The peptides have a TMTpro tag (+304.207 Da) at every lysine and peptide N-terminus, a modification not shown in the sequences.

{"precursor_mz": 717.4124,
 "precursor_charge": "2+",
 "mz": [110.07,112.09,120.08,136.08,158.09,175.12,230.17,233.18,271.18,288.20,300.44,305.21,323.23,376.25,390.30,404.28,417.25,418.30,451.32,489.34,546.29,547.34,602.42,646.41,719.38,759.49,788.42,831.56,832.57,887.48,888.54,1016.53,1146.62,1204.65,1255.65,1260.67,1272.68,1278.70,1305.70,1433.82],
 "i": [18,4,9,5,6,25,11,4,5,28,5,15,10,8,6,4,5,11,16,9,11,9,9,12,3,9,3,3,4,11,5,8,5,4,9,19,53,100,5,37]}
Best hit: IEVLEEELR
Conf.: 99%
Mods: only the fixed ones | Chemical formula: C57[13C]7H109N13[15N]2O21 | Theoretical neutral mass: 1432.8098 Da | Precursor error: +0.3 ppm | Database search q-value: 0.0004 | Source protein: Desmoplakin (DSP, P15924)
Labelled peaks: 175.12 y1, 288.20 y2, 417.25 y3, 546.29 y4, 788.42 y6, 887.48 y7, 1016.53 y8, 418.30 b1, 547.34 b2, 646.41 b3, 759.49 b4, 888.54 b5, 1146.62 b7, 158.09 y1-NH3, 271.18 y2-NH3, 390.30 a1, 1433.82 precursor, 112.09 imm. R-NH3, 305.21 tag ion

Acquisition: The sample under study is from Homo sapiens. The peptides come from proteins digested with trypsin. The mass spectrometer used for acquisition was Q Exactive HF-X. Peaks come from MaxQuant's processed lists, in which most multiply charged fragments are given as 1+.